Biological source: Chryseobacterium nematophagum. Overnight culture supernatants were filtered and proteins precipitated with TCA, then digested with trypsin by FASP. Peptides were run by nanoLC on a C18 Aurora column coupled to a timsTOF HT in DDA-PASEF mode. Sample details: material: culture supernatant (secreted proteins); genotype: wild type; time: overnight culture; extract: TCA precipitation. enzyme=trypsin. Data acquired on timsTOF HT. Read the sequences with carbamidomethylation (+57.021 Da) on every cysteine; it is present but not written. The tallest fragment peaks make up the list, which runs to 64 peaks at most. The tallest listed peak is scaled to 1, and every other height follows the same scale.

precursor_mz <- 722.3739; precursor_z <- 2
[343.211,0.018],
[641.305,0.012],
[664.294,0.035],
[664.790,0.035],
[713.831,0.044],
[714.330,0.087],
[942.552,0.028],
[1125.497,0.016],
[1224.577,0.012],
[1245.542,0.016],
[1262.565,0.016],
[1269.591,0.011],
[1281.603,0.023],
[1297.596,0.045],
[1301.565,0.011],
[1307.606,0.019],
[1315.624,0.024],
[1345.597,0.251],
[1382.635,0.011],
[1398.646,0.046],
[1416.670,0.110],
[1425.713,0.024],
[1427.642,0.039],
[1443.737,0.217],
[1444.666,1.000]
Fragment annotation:
343.211 y3
942.552 y8
1443.737 precursor
Best match: DGTNNPLNFKPAR (prob. 0.60)